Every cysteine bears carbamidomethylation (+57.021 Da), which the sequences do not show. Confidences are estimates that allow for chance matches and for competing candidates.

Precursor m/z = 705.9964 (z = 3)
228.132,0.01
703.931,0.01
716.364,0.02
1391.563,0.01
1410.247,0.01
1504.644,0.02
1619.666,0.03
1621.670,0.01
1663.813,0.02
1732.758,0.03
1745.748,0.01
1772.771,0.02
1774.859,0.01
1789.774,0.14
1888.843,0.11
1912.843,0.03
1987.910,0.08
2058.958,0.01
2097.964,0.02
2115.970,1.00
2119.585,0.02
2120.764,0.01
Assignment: unidentified

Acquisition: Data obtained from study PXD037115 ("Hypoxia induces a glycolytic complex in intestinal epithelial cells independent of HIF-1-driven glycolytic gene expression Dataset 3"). Biological source: Homo sapiens. Conditions of this sample: strain: Caco-2; material: cells. Digestion of the proteins employed trypsin. Recorded on Q Exactive. The software merged each recognised isotope cluster into one peak at charge 1.